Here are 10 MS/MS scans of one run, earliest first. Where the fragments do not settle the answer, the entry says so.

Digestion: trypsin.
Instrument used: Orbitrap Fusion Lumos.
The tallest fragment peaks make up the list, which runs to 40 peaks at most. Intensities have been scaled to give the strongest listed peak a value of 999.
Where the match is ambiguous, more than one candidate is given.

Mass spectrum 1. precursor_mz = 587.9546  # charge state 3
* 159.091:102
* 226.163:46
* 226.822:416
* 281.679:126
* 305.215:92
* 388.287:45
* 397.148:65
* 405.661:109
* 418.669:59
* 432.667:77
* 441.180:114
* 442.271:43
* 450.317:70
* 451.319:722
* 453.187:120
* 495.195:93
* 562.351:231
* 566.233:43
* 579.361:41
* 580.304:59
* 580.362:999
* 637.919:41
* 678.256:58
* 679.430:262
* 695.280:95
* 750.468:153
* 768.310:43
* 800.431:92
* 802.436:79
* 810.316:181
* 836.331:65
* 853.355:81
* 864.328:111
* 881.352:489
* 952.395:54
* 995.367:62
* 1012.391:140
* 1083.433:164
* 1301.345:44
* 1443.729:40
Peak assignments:
* 451.32 = y1+
* 226.16 = y1++
* 580.36 = y2+
* 679.43 = y3+
* 750.47 = y4+
* 453.19 = b3+
* 810.32 = b6+
* 405.66 = b6++
* 881.35 = b7+
* 441.18 = b7++
* 1012.39 = b8+
* 1083.43 = b9+
* 562.35 = y2-H2O+
* 281.68 = y2-H2O++
* 678.26 = b5-NH3+
* 397.15 = b6-NH3++
* 864.33 = b7-NH3+
* 432.67 = b7-NH3++
* 995.37 = b8-NH3+
* 853.36 = a7+
* 495.20 = int(HNQD)
* 159.09 = Imm-W
* 305.22 = intact tag
Suggested sequence: WEHNQDAMAVEK(tmtpro), probability 0.99
Elemental formula: C70[13C]7H117N19[15N]2O24S | Calculated monoisotopic mass: 1760.8477 Da | Mass error: -3.2 ppm | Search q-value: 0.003 | Measured neutral mass: 1760.842 Da | Residues the ladder does not order: W1-H3, N4-D6

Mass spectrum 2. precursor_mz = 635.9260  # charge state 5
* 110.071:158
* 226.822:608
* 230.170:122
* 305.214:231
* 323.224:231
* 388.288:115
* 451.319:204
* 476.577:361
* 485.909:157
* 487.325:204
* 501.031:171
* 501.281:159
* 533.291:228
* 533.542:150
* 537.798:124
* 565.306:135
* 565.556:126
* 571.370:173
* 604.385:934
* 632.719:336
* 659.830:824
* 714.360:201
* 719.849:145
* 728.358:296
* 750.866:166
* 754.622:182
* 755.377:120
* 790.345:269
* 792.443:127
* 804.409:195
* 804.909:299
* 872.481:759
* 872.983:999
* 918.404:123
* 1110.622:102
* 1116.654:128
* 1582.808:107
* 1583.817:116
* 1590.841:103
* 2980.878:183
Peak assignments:
* 790.35 = y6+
* 918.40 = y7+
* 804.41 = y10++
* 659.83 = b8++
* 728.36 = b9++
* 485.91 = b9+++
* 719.85 = b9-NH3++
* 110.07 = Imm-H
* 305.21 = intact tag
* 804.91 = y10++ isotope
Suggested sequence: (tmtpro)-EELERENNHLK(tmtpro)EQQN(deam)GWQER, probability 0.50 / (tmtpro)-EELERENNHLK(tmtpro)EQQNGWQ(deam)ER, probability 0.15
Measured neutral mass: 3174.594 Da

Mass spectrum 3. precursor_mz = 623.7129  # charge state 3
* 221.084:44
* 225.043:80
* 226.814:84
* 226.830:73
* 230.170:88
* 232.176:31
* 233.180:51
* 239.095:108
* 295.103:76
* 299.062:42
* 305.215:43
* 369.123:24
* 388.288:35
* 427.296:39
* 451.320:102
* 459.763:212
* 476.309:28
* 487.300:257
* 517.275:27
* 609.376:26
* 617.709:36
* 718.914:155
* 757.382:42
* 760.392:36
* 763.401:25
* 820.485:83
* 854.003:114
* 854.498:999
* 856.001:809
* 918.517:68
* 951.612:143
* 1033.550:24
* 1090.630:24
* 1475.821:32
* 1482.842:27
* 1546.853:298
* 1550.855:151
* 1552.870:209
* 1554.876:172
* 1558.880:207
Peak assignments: none made
Suggested sequence: not identified
Measured neutral mass: 1868.117 Da

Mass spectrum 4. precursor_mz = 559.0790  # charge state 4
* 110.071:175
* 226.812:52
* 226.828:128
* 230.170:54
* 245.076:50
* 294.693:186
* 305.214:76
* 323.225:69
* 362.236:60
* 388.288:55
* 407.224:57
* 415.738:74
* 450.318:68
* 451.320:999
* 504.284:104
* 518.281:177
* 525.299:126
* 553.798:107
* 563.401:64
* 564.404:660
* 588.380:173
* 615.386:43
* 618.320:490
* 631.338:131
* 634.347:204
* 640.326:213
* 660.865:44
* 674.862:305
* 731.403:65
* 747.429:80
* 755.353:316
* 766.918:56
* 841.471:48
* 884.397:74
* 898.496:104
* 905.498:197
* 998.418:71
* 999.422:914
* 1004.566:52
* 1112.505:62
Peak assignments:
* 451.32 = y1+
* 588.38 = y2+
* 294.69 = y2++
* 631.34 = b3+
* 841.47 = b5+
* 898.50 = b6+
* 518.28 = b7++
* 553.80 = b8++
* 618.32 = b9++
* 674.86 = b10++
* 731.40 = b11++
* 766.92 = b12++
* 110.07 = Imm-H
* 305.21 = intact tag
Suggested sequence: (tmtpro)-Q(-nh3)QSPLGHAELLALHK(tmtpro), probability 0.35 / (tmtpro)-QQ(-nh3)SPLGHAELLALHK(tmtpro), probability 0.35
Measured neutral mass: 2232.287 Da

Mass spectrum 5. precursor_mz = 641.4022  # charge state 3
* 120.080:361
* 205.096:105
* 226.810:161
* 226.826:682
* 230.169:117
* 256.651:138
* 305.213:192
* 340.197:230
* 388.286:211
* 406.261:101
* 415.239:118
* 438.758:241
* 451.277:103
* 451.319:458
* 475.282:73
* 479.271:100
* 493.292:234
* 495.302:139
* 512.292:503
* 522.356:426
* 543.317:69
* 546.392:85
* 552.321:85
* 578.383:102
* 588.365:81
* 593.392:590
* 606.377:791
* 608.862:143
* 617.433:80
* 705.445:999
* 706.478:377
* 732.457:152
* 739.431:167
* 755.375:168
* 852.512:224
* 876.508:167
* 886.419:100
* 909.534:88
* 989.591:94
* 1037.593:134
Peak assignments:
* 451.32 = y1+
* 522.36 = y2+
* 593.39 = y3+
* 706.48 = y4+
* 546.39 = b2+
* 617.43 = b3+
* 732.46 = b4+
* 876.51 = b6+
* 438.76 = b6++
* 989.59 = b7+
* 495.30 = b7++
* 552.32 = b8++
* 608.86 = b9++
* 543.32 = b8-H2O++
* 305.21 = intact tag
Suggested sequence: K(tmtpro)LADSGLNIIAAK(tmtpro), probability 0.75 / (tmtpro)-KLADSGLNIIAAK(tmtpro), probability 0.25
Measured neutral mass: 1921.185 Da

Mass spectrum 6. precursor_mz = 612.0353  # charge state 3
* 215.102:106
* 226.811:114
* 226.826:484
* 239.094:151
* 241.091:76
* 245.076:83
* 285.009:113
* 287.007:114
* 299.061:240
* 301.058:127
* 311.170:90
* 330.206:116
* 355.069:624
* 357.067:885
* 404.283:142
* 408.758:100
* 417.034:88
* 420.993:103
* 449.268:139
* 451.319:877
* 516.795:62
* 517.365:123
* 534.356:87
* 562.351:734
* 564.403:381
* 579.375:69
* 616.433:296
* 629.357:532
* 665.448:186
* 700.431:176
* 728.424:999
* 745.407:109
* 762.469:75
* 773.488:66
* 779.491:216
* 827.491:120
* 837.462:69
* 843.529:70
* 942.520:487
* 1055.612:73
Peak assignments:
* 451.32 = y1+
* 564.40 = y2+
* 665.45 = y3+
* 779.49 = y4+
* 404.28 = b1+
* 629.36 = b4+
* 728.42 = b5+
* 827.49 = b6+
* 942.52 = b7+
* 1055.61 = b8+
* 762.47 = y4-NH3+
* 700.43 = a5+
* 215.10 = int(VD)
Suggested sequence: (tmtpro)-VE(-h2o)GGVVDLNTLK(tmtpro), probability 0.85
Elemental formula: C70[13C]14H142N16[15N]4O24 | Calculated monoisotopic mass: 1833.0857 Da | Mass error: -0.9 ppm | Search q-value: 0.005 | Measured neutral mass: 1833.084 Da | Residues the ladder does not order: E2-G4

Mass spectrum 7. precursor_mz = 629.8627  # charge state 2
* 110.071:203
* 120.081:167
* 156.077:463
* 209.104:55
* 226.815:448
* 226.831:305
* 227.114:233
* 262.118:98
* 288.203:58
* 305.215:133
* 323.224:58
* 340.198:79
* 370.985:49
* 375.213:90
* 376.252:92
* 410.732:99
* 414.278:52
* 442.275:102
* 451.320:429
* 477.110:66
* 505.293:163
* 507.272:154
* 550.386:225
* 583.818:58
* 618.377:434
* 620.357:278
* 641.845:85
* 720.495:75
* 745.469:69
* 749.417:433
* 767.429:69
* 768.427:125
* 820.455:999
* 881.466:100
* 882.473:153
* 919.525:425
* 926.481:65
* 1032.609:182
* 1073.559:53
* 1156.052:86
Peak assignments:
* 156.08 = y1+
* 227.11 = y2+
* 340.20 = y3+
* 376.25 = b1+
* 505.29 = b2+
* 618.38 = b3+
* 749.42 = b4+
* 820.46 = b5+
* 919.53 = b6+
* 1032.61 = b7+
* 209.10 = y2-H2O+
* 110.07 = Imm-H
* 305.22 = intact tag
Suggested sequence: (tmtpro)-AELMAVLAH, probability 0.99
Elemental formula: C50[13C]7H96N12[15N]2O15S | Calculated monoisotopic mass: 1257.7076 Da | Mass error: +2.6 ppm | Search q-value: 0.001 | Measured neutral mass: 1257.711 Da | Peptide ends: one end was not made by the enzyme | Residues the ladder does not order: none

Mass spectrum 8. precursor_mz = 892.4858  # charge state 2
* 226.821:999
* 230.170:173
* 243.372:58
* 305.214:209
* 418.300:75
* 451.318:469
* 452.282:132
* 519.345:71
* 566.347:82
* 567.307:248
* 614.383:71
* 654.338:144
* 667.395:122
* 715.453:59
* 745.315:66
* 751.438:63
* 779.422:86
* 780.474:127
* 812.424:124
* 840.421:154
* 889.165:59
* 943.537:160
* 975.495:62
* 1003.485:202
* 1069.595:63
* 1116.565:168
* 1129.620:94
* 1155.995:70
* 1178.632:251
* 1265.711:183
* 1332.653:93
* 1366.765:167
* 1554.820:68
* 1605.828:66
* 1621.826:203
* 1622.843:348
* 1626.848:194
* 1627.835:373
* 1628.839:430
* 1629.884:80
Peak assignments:
* 451.32 = y1+
* 566.35 = y2+
* 667.40 = y3+
* 780.47 = y4+
* 943.54 = y5+
* 1129.62 = y6+
* 452.28 = b1+
* 567.31 = b2+
* 654.34 = b3+
* 840.42 = b4+
* 1003.49 = b5+
* 1116.57 = b6+
* 1332.65 = b8+
* 812.42 = a4+
* 975.50 = a5+
* 305.21 = intact tag
Suggested sequence: (tmtpro)-FDSWYLTDK(tmtpro) selected as M+1, probability 0.99
Elemental formula: C72[13C]14H125N13[15N]4O23 | Calculated monoisotopic mass: 1781.9485 Da | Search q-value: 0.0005 | Measured neutral mass: 1782.957 Da (M+1 peak) | Residues the ladder does not order: none

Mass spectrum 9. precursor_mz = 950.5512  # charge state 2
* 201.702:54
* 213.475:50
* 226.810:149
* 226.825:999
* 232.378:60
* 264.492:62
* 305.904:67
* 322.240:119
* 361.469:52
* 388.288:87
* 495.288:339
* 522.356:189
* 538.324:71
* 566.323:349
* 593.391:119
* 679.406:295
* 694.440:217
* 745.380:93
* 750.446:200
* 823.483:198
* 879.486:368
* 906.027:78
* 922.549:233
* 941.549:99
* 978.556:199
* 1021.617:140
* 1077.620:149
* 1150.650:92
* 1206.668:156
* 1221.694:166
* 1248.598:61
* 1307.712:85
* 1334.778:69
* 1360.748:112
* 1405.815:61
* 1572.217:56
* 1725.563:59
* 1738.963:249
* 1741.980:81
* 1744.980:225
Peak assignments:
* 522.36 = y2+
* 593.39 = y3+
* 694.44 = y4+
* 823.48 = y5+
* 922.55 = y6+
* 1021.62 = y7+
* 1150.65 = y8+
* 1221.69 = y9+
* 1334.78 = y10+
* 1405.82 = y11+
* 495.29 = b1+
* 566.32 = b2+
* 679.41 = b3+
* 750.45 = b4+
* 879.49 = b5+
* 978.56 = b6+
* 1077.62 = b7+
* 1206.67 = b8+
* 1307.71 = b9+
* 906.03 = b11++
* 1360.75 = b10-H2O+
* 538.32 = a2+
* 941.55 = p-H2O++
Suggested sequence: (tmtpro)-W(kyn)ALAEVVETAK(tmtpro)A, probability 0.90
Elemental formula: C74[13C]14H144N16[15N]4O25 | Calculated monoisotopic mass: 1899.0963 Da | Mass error: -4.4 ppm | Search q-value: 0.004 | Measured neutral mass: 1899.088 Da | Residues the ladder does not order: none

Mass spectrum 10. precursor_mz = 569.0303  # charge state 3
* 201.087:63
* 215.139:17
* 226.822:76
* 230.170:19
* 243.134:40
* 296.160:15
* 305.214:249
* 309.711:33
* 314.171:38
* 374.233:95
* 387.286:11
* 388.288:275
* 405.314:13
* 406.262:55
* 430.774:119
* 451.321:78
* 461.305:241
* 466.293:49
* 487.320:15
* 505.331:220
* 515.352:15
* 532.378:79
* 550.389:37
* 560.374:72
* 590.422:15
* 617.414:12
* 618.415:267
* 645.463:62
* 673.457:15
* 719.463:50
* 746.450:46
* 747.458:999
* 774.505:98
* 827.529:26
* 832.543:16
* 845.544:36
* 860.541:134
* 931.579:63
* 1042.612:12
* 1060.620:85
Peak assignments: none made
Suggested sequence: not identified
Measured neutral mass: 1704.069 Da